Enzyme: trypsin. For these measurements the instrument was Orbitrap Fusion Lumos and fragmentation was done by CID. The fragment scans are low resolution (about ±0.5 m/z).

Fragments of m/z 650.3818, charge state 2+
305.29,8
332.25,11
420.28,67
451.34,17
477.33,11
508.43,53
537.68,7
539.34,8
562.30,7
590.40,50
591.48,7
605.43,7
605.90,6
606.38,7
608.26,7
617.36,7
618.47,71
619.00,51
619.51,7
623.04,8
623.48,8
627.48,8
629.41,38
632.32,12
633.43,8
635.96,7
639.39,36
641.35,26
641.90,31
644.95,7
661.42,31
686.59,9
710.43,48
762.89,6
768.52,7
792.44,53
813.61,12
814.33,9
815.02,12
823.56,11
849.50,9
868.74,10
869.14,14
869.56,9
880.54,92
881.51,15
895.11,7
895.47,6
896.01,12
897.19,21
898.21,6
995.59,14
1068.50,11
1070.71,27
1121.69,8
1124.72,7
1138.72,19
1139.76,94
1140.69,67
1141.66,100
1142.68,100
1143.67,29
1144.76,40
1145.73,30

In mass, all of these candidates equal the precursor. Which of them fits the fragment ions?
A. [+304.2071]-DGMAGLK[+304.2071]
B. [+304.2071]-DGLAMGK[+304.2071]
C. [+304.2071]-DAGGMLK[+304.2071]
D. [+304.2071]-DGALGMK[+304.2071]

Selected: B, [+304.2071]-DGLAMGK[+304.2071]. Totals of matched b and y ions: 7 for A, 12 for B, 5 for C and 8 for D.

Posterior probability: 0.99
Ions assigned:
| m/z | ion |
|---|---|
| 880.54 | y6 |
| 420.28 | b1 |
| 792.44 | b5 |
| 508.43 | y2 |
| 590.40 | b3 |
| 710.43 | y4 |
| 639.39 | y3 |
| 661.42 | b4 |
| 641.35 | prec-H2O 2+ |
| 451.34 | y1 |
| 881.51 | y6 13C |
| 823.56 | y5 |
| 477.33 | b2 |
| 849.50 | b6 |
| 591.48 | b3 13C |
| 562.30 | a3 |